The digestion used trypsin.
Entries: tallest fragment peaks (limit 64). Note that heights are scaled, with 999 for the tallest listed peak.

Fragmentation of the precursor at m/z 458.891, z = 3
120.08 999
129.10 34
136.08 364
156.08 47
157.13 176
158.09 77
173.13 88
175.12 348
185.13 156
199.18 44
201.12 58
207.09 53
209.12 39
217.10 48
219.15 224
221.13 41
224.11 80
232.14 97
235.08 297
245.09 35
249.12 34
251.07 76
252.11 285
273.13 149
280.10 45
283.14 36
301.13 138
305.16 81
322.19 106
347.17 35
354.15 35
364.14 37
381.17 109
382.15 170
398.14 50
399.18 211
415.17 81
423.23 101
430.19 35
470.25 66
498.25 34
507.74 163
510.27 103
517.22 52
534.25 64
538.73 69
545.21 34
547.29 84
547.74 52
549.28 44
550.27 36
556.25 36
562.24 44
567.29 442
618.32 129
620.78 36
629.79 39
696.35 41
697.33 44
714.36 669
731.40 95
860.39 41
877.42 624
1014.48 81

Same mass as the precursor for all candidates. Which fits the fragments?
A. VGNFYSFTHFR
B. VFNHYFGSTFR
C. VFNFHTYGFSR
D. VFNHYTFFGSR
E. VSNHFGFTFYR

B: VFNHYFGSTFR. b and y ion matches: 2 for A, 10 for B, 3 for C, 6 for D and 1 for E.

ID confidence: 99%
Ion assignments: 175.12 [y1]; 322.19 [y2]; 423.23 [y3]; 510.27 [y4]; 567.29 [y5]; 714.36 [y6]; 877.42 [y7]; 1014.48 [y8]; 507.74 [y8++]; 498.25 [b4]; 158.09 [y1-NH3]; 305.16 [y2-NH3]; 549.28 [y5-H2O]; 550.27 [y5-NH3]; 696.35 [y6-H2O]; 697.33 [y6-NH3]; 860.39 [y7-NH3]; 556.25 [y9-NH3++]; 629.79 [y10-NH3++]; 219.15 [a2]; 470.25 [a4]; 221.13 [int. TF-CO]; 224.11 [int. NH-CO]; 249.12 [int. TF]; 252.11 [int. NH]; 273.13 [int. HY-CO]; 301.13 [int. HY]; 399.18 [int. FNH]; 415.17 [int. NHY]; 562.24 [int. FNHY]; 120.08 [Imm-F]; 136.08 [Imm-Y]